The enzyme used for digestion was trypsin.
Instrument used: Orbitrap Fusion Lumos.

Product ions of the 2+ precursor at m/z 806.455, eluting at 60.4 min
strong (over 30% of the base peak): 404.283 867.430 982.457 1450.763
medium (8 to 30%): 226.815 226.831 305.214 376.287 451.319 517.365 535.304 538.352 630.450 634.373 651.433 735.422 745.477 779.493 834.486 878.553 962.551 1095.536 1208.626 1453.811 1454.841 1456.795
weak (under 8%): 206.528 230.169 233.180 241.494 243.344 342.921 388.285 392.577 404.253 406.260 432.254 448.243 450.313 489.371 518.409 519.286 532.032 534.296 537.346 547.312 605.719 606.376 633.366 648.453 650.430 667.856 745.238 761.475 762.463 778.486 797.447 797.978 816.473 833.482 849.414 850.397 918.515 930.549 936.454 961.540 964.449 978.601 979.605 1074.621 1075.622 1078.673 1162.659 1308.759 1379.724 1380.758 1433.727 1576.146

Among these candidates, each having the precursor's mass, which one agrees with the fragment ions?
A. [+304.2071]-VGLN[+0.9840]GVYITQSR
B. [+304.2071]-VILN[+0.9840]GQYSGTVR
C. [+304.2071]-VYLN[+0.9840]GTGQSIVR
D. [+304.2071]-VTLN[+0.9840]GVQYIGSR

Answer: B

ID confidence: 99%
Annotated peaks: 305.21: whole tag | 376.29: a1+ | 404.28: b1+ | 432.25: y4+ | 489.37: a2+ | 517.37: b2+ | 519.29: y5+ | 630.45: b3+ | 745.48: b4+ | 797.45: precursor-H2O++ | 849.41: y8-H2O+ | 850.40: y8-NH3+ | 867.43: y8+ | 930.55: b6+ | 964.45: y9-H2O+ | 982.46: y9+ | 1075.62: b7-H2O+ | 1095.54: y10+ | 1208.63: y11+